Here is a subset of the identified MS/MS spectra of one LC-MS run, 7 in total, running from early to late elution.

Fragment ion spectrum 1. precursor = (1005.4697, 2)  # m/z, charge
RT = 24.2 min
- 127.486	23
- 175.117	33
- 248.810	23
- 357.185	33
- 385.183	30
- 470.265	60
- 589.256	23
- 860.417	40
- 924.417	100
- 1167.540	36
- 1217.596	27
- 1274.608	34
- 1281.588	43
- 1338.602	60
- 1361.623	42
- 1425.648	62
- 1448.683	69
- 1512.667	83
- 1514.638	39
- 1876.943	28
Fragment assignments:
y1 175.117
y9 924.417
y12 1167.540
y14 1281.588
y15 1338.602
y16 1425.648
y17 1512.667
y9-CH4SO 860.417
y15-CH4SO 1274.608
Sequences that fit:
1) LGGGGGVSSGGGSGVGSGSSNM(+15.99)LR (90%)
Modifications: oxidation on M22 | Formula: C77H132N28O33S

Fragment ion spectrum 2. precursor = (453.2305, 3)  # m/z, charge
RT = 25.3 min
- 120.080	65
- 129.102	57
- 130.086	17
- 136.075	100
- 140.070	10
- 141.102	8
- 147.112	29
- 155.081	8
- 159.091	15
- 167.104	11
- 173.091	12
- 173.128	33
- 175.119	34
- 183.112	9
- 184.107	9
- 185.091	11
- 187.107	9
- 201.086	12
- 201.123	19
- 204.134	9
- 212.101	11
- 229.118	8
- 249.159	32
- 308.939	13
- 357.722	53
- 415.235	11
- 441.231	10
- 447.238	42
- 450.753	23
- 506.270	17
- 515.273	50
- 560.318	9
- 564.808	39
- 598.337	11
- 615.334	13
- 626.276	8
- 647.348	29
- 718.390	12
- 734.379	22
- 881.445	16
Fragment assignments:
y1 147.112
y5 560.318
y6 647.348
y7 734.379
y8 881.445
y8(2+) 441.231
y1-H2O 129.102
y1-NH3 130.086
y3-NH3 415.235
a2 249.159
immonium F 120.080
immonium Y 136.075
Sequences that fit:
1) YLAEFSSGAERK (90%)
Modifications: none | Formula: C60H92N16O20

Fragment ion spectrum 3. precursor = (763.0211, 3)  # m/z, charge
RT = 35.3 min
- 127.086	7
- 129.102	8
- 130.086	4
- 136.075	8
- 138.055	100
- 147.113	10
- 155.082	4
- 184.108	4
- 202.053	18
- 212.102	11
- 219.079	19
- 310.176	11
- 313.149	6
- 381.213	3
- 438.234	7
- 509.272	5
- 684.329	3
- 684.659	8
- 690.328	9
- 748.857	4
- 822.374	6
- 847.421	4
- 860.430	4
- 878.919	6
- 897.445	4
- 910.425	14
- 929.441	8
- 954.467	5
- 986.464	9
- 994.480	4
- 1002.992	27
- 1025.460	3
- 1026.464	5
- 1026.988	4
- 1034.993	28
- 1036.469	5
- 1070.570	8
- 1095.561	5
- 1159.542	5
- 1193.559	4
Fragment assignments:
y1 147.113
y2 310.176
y3 381.213
y4 438.234
y5 509.272
y9 910.425
y10 1025.460
y14(2+) 748.857
y15(2+) 822.374
y16(2+) 878.919
y17(2+) 929.441
y18(2+) 986.464
y19(2+) 1034.993
y19(3+) 690.328
b2 219.079
y1-H2O 129.102
y1-NH3 130.086
y17-CH4SO(2+) 897.445
y18-CH4SO(2+) 954.467
y19-CH4SO(2+) 1002.992
b2-CH4SO 155.082
int PNT 313.149
immonium Y 136.075
Sequences that fit:
1) AM(+15.99)PNTLM(+15.99)FRPADGNETAGAYK (99%)
Modifications: oxidation on M2 and oxidation on M7 | Formula: C97H151N27O33S2

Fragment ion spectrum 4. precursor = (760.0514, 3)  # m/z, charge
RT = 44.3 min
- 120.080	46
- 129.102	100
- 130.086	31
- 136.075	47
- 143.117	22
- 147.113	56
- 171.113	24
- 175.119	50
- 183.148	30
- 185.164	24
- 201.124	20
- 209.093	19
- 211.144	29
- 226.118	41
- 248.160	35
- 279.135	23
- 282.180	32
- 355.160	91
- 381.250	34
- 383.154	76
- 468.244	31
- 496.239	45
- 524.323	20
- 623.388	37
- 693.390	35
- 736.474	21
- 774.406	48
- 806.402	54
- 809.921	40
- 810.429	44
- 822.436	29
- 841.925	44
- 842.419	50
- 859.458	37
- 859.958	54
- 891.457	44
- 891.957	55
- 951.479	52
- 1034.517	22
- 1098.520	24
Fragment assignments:
y1 147.113
y2 248.160
y6 693.390
y7 822.436
y8 951.479
y9 1098.520
b5 524.323
b6 623.388
b7 736.474
y1-H2O 129.102
y1-NH3 130.086
y9-CH4SO 1034.517
b2-NH3 226.118
int PLA 282.180
int PLAV 381.250
immonium F 120.080
Sequences that fit:
1) NKPLAVIGGGDSAM(+15.99)EEANFLTK (90%)
Modifications: oxidation on M14 | Formula: C98H160N26O34S

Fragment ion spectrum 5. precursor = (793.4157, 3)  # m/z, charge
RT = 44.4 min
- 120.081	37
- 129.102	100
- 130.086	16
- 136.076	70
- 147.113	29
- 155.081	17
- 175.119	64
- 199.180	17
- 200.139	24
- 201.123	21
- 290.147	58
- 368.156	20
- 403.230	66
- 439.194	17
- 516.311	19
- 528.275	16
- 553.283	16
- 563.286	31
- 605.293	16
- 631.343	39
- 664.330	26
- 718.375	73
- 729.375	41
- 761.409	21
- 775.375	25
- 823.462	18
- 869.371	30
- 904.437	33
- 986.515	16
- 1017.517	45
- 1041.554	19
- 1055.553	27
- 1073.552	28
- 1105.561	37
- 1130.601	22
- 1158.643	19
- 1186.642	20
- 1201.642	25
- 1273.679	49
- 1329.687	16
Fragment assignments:
y1 147.113
y5 563.286
y6 664.330
y11 1105.561
y11(2+) 553.283
b7 823.462
b8 986.515
b9 1073.552
b10 1186.642
b11 1273.679
y1-H2O 129.102
y1-NH3 130.086
y2-H2O 200.139
y2-NH3 201.123
y11-CH4SO 1041.554
b7-H2O(2+) 403.230
b9-H2O 1055.553
b9-H2O(2+) 528.275
a10 1158.643
immonium Y 136.076
Sequences that fit:
1) ELDRPVLYSISPGTSVTPTM(+15.99)AK (90%)
Modifications: oxidation on M20 | Formula: C104H172N26O35S
Probable second peptide in the scan: EQQALLELEDTAAR (2+, m/z 793.91): y1 175.119, y8 904.437, y9 1017.517, y10 1130.601, y11 1201.642

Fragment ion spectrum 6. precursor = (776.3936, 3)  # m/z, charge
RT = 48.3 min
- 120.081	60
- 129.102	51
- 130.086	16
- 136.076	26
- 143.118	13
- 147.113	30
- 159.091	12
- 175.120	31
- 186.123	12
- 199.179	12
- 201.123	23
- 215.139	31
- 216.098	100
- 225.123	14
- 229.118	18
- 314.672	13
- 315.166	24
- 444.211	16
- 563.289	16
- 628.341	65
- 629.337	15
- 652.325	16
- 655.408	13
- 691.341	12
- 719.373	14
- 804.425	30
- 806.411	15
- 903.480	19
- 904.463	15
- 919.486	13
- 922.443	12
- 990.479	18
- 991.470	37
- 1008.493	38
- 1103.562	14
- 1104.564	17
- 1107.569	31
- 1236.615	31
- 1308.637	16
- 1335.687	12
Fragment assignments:
y1 175.120
y6 628.341
y6(2+) 314.672
y8 922.443
y18(2+) 904.463
b6 691.341
b7 804.425
b8 903.480
int LSGG 315.166
immonium F 120.081
immonium Y 136.076
Sequences that fit:
1) KDLYGNIVLSGGSTM(+15.99)FPGIADR (90%)
Modifications: oxidation on M15 | Formula: C102H163N27O33S | Protein match: Actin-7 (ACT7, P53492)

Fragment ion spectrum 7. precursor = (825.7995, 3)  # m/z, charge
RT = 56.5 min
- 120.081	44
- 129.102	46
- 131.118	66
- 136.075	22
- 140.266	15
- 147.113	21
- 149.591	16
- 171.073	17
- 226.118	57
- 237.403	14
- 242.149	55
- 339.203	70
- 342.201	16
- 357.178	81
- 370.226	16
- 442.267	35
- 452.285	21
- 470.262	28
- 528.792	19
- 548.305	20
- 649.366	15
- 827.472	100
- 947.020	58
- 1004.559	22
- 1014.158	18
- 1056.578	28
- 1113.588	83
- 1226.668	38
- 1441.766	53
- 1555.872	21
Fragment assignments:
y1 147.113
y9 1056.578
y9(2+) 528.792
y10 1113.588
y11 1226.668
y13 1441.766
y17(2+) 947.020
b2 242.149
b3 357.178
b4 470.262
y1-H2O 129.102
y7-NH3 827.472
a4 442.267
int PQ 226.118
int LPQ 339.203
int DIL 342.201
int ILPQ 452.285
Sequences that fit:
1) LQDILPQIISQLGPDNLDNLKK (90%)
Modifications: none | Formula: C110H187N29O35 | Protein match: Nascent polypeptide-associated complex subunit beta (At1g73230, Q9CAT7)

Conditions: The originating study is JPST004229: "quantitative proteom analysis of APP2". Taxonomy: Arabidopsis thaliana. Digestion was done with trypsin. Acquired on Orbitrap Exploris 480 with HCD.